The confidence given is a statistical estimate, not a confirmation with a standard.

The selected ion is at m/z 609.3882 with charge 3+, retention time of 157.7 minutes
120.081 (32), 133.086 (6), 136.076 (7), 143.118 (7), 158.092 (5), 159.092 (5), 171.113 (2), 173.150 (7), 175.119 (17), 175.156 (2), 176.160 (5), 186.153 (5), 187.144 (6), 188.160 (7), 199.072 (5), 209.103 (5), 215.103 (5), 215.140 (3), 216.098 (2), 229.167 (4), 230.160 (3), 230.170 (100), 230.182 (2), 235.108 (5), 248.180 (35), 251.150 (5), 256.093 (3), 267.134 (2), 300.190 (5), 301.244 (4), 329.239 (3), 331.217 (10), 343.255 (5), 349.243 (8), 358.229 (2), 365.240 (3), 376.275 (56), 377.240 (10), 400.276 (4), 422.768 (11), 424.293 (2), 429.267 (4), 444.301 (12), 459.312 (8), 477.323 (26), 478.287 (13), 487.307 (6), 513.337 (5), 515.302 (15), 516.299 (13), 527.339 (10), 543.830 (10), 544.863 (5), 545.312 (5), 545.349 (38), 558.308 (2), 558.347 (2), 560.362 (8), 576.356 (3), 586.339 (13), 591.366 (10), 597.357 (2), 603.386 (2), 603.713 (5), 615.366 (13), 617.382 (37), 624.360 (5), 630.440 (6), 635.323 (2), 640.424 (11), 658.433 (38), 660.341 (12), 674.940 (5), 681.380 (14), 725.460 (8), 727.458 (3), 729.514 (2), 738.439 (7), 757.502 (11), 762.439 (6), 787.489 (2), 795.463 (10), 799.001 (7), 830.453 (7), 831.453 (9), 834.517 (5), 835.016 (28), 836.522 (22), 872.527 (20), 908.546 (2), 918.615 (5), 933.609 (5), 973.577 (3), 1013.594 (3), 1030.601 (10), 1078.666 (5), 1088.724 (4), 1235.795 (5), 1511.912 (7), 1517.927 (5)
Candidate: [TMT6plex]-FTLFGIANK[TMT6plex]K[TMT6plex], 99%
Molecular formula: C79[13C]12H147N16[15N]3O19 | Precursor mass error: -0.4 ppm | Explained intensity: 30% | Bonds covered: 8 of 9 | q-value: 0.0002 | Taxon: Homo sapiens
Assignments: 120.081 -> immonium F; 230.170 -> tag ion; 349.243 -> a1; 376.275 -> y1; 377.240 -> b1; 424.293 -> y3 2+; 478.287 -> b2; 544.863 -> y6 2+; 591.366 -> b3; 603.386 -> p-H2O 3+; 603.713 -> p-NH3 3+; 674.940 -> y8 2+; 725.460 -> y9 2+; 738.439 -> b4; 795.463 -> b5; 908.546 -> b6; 918.615 -> y4; 1088.724 -> y6; 1235.795 -> y7
Probably co-isolated: [TMT6plex]-QASVFSFGLGAQAASR, 3+, precursor 609.33. Ions: 175.119 -> y1; 429.267 -> b2; 516.299 -> b3; 615.366 -> b4; 660.341 -> y7; 762.439 -> b5; 830.453 -> y9

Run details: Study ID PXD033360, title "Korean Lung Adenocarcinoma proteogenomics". The sample comes from Homo sapiens. Sample details: material: lung tissue; clinical group: never-smoker lung adenocarcinoma without EGFR or ALK alteration; extract: tryptic peptides, high-pH reversed-phase fraction, global proteome; fraction: 17. Proteolytic enzyme: trypsin. Instrument used: Q Exactive. Fragmentation used: HCD.